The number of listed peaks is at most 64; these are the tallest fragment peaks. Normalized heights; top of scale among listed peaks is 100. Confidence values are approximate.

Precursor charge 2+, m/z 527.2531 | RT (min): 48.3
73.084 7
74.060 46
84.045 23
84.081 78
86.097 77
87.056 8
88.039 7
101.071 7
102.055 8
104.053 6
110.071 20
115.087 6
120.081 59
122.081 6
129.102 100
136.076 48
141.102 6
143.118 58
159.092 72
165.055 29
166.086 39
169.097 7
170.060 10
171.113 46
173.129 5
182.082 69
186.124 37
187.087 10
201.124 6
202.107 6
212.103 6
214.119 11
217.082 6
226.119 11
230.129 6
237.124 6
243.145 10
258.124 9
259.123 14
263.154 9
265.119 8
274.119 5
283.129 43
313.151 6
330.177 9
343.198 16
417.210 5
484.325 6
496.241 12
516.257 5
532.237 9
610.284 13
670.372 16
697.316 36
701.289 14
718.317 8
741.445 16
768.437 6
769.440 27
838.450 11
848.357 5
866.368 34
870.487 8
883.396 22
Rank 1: VAWSNKSDF
Probability correct: 0.99
Mods: none
Formula: C48H68N12O15
Monoisotopic mass: 1052.4927 Da
Precursor mass error: -1.0 ppm
Labelled peaks:
84.081	K-17 immonium
87.056	N immonium
88.039	D immonium
120.081	F immonium
143.118	a2
159.092	W immonium
166.086	y1
171.113	b2
330.177	internal-SNK
417.210	internal-SNKS
496.241	y4
516.257	internal-WSNK
610.284	y5
697.316	y6
866.368	y7-17
883.396	y7

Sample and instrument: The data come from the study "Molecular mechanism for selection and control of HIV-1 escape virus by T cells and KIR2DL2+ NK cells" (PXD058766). Species listed for the study: Homo sapiens and Human immunodeficiency virus 1. The sample: strain: CD4.221-C*12:02; material: B lymphoblastoid cells; treatment: HIV-1 NL4-3 PolV472A infection; genotype: virus Pol V472A mutant; time: 3 days post infection; extract: HLA class I peptides (W6/32 immunoprecipitation); fraction: even fraction pool. Sample preparation did not include digestion with a protease. These spectra were measured on Q Exactive HF.